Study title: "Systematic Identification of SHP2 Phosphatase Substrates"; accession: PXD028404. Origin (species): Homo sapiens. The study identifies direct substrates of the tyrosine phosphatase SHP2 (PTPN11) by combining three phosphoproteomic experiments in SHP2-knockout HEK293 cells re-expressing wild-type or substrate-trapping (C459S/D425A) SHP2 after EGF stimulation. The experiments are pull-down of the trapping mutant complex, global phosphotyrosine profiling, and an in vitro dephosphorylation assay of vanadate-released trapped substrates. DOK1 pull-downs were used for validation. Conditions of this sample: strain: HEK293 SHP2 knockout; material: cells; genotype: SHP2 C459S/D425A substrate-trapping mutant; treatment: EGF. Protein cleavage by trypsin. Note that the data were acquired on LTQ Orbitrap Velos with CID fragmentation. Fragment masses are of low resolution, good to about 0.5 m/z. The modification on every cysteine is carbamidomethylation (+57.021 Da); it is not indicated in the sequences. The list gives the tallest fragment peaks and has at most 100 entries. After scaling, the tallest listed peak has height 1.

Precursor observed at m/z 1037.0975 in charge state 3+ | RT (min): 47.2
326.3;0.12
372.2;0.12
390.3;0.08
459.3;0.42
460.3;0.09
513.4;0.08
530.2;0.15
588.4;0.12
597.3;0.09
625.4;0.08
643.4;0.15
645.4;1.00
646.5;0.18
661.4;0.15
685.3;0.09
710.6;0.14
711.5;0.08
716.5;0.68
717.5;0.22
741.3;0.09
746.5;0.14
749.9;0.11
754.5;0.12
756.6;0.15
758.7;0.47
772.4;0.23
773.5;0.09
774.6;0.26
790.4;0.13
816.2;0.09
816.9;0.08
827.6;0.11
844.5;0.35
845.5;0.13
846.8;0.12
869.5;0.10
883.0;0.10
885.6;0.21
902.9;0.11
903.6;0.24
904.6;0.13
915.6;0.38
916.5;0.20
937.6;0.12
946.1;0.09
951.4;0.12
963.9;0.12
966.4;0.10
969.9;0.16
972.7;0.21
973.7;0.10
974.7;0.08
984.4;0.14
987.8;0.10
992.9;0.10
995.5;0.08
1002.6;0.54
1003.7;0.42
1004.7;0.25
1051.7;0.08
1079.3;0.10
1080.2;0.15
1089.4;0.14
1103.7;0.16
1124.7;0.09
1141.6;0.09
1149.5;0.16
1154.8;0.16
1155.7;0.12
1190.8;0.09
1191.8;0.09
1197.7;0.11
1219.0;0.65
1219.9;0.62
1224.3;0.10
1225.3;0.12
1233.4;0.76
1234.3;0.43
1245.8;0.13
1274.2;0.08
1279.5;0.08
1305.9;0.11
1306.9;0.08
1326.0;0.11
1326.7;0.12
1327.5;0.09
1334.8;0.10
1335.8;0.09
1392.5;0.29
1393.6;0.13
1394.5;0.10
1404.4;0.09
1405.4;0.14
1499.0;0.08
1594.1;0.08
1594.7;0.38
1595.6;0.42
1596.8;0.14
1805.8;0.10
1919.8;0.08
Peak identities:
459.3,y4
588.4,y5 +E
645.4,y6 +G
716.5,y7 +A
844.5,y8 +Q
915.6,y9 +A
1002.6,y10 +S
1103.7,y11 +T
1190.8,y12 +S
758.7,y15 2+ +PLD
816.2,y16 2+ +D
1334.8,y24 2+
1499.0,y27 2+ +APC
754.5,b7
869.5,b8 +D
1149.5,b10 +S[Phospho]L
1392.5,b11 +Y[Phospho]
1594.7,b13 +SD
902.9,b15 2+ +PL
1919.8,b16 +D
1197.7,b21 2+
1233.4,b22 2+ +A
1404.4,b26 2+
1051.7,b10-H3PO4
1124.7,b20-H2O 2+
1224.3,b22-H2O 2+
1305.9,b25-H3PO4 2+
460.3,y4 isotope
646.5,y6 isotope
717.5,y7 isotope
845.5,y8 isotope
916.5,y9 isotope
1003.7,y10 isotope
1191.8,y12 isotope
1393.6,b11 isotope
1595.6,b13 isotope
Best candidate: IAPCPSQDS[Phospho]LY[Phospho]SDPLDSTSAQAGEGVQR - 55%; alternatively IAPCPSQDS[Phospho]LYS[Phospho]DPLDSTSAQAGEGVQR - 15%; alternatively IAPCPS[Phospho]QDSLY[Phospho]SDPLDSTSAQAGEGVQR - 15%; alternatively IAPCPS[Phospho]QDS[Phospho]LYSDPLDSTSAQAGEGVQR - 5%
The site of the modification is ambiguous.
Source protein: Docking protein 1 (DOK1, Q99704)